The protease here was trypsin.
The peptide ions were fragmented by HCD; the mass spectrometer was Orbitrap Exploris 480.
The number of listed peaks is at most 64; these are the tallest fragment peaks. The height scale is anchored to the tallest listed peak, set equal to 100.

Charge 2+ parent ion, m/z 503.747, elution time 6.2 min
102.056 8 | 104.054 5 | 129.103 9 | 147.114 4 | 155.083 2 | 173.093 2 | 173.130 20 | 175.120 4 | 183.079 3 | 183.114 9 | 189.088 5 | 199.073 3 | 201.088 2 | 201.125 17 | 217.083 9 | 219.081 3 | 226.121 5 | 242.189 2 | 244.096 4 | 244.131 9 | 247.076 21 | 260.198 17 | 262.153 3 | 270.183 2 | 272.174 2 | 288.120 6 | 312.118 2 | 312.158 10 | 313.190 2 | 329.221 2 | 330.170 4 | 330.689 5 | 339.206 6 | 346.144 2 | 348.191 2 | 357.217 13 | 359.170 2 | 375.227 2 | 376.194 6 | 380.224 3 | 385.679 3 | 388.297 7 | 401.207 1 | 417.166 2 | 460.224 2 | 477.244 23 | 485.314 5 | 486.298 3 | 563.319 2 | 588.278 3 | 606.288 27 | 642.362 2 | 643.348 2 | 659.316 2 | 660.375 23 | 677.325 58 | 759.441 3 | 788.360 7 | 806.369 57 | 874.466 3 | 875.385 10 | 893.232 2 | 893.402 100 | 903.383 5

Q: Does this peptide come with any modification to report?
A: No, there is none to report.

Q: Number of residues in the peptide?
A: Residue count: 9.

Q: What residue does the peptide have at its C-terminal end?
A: Arginine (R)

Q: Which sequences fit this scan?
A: {"ISEAETNSR": "99%"}

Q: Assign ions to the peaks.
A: E immonium 102.06 | internal-EA-CO 173.09 | a2 173.13 | y1 175.12 | internal-EA-H2O 183.08 | b2-H2O 183.11 | internal-SE-CO 189.09 | internal-SE-H2O 199.07 | internal-EA 201.09 | b2 201.13 | internal-SE 217.08 | y2 262.15 | internal-SEA 288.12 | b3-H2O 312.16 | b3 330.17 | y3-NH3 359.17 | y3 376.19 | b4 401.21 | internal-SEAE 417.17 | y4 477.24 | y5-H2O 588.28 | y5 606.29 | y6-H2O 659.32 | y6 677.33 | y7-H2O 788.36 | y7 806.37 | y8-H2O 875.39 | y8 893.40
Likely interfering peptide: MDVPSKSNK (2+), giving y1 147.11 | b2 247.08 | b3 346.14 | y3 348.19 | y5 563.32 | y6 660.38 | y7 759.44 | y8 874.47